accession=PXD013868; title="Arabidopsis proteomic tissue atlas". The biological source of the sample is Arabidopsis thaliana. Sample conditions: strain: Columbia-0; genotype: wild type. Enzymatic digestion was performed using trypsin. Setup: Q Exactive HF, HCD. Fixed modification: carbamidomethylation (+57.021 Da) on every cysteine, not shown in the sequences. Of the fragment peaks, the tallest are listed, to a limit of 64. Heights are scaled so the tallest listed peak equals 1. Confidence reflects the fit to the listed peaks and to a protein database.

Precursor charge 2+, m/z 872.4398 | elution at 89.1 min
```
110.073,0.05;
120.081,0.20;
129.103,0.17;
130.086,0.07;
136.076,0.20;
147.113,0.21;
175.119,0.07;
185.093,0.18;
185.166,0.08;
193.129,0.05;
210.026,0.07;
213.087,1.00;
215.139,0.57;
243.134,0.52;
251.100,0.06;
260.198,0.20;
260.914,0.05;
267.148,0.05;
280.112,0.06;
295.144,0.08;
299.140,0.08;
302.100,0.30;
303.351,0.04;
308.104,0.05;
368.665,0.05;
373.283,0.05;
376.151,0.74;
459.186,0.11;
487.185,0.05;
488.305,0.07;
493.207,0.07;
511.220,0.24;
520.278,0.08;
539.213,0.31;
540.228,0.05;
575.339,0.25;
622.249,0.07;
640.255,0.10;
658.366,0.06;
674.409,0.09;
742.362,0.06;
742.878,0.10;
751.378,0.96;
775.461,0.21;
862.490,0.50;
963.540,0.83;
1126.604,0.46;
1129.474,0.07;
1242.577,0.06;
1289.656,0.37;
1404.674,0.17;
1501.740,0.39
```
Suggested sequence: IEPDYYTSTVSDIIK (confidence 0.99)
Molecular formula: C79H122N16O28
Precursor mass error: +2.1 ppm
Matched intensity: 78%
Cleavages seen: 13 of 14
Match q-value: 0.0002
Measured neutral mass: 1742.865 Da
Residues whose order the peaks leave open: I1-E2
Matched peaks: 147.11 -> y1 +K | 260.20 -> y2 +I | 373.28 -> y3 +I | 488.31 -> y4 +D | 575.34 -> y5 +S | 674.41 -> y6 +V | 775.46 -> y7 +T | 862.49 -> y8 +S | 963.54 -> y9 +T | 1126.60 -> y10 +Y | 1289.66 -> y11 +Y | 1404.67 -> y12 +D | 1501.74 -> y13 +P | 751.38 -> y13^2 | 243.13 -> b2 +IE | 129.10 -> y1-18 | 130.09 -> y1-17 | 742.36 -> y13-18^2 | 215.14 -> a2 | 185.09 -> internal-PD-28 | 213.09 -> internal-PD | 376.15 -> internal-PDY | 539.21 -> internal-PDYY | 136.08 -> immonium Y